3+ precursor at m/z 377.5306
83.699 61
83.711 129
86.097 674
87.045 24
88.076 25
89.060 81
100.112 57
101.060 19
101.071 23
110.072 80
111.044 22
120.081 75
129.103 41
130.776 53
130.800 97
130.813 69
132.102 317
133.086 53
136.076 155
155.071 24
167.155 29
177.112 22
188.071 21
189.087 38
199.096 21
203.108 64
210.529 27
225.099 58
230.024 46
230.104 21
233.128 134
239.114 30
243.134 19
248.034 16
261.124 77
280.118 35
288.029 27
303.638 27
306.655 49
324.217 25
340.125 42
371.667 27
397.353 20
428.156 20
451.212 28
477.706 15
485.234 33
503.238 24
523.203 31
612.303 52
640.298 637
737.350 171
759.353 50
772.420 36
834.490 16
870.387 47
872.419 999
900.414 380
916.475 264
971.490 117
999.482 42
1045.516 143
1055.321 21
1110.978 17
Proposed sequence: MRSQHPYVL
ID confidence: almost certain
Molecular formula: C50H79N15O13S
Monoisotopic mass: 1129.5702 Da
Precursor error: -0.2 ppm
Matched intensity: 64%
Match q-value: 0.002
Organism: Homo sapiens
Precursor neutral mass: 1129.570 Da
Interpreted peaks:
86.097  imm. L/I
101.071  imm. Q
110.072  imm. H
132.102  y1
136.076  imm. Y
233.128  PY-CO internal
261.124  PY internal
503.238  b4
612.303  a5
640.298  b5
737.350  b6
872.419  a7
900.414  b7
971.490  a8
999.482  b8

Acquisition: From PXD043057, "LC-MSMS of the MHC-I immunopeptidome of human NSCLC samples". Organism: Homo sapiens. Experimental condition: material: lung tumor tissue; clinical group: non-small cell lung carcinoma; extract: MHC class I immunoprecipitation (W6/32), eluted peptides. The spectra come from peptides that were not subjected to protease digestion. The measurements were made on orbitrap.